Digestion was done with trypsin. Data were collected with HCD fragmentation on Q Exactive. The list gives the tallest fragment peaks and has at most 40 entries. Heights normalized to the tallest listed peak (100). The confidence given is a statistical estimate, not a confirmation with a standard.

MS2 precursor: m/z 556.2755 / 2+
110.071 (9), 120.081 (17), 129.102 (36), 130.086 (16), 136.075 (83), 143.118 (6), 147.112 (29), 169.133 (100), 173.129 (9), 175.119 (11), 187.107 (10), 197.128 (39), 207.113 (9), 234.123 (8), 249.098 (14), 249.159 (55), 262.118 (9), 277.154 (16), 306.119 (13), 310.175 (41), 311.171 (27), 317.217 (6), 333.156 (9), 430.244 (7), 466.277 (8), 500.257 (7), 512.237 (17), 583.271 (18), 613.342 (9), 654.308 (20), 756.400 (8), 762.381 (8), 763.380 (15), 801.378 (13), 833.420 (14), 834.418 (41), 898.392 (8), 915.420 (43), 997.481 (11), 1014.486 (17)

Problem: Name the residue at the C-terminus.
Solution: Lysine, written K.

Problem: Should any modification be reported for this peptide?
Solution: No, nothing to report.

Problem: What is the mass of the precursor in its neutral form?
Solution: 1110.536 Da, from (m/z − 1.00728) × 2.

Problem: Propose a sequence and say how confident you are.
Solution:
1. PVNFAASDYK (confidence 99%)

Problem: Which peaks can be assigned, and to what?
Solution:
- 169.133: a2
- 136.075: Imm-Y
- 915.420: y8
- 310.175: y2
- 197.128: b2
- 129.102: y1-18
- 147.112: y1
- 311.171: b3
- 654.308: y6
- 583.271: y5
- 120.081: Imm-F
- 512.237: y4
- 1014.486: y9
- 130.086: y1-17
- 801.378: y7
- 262.118: internal NF
- 333.156: internal NFA
- 234.123: internal NF-28
- 898.392: y8-17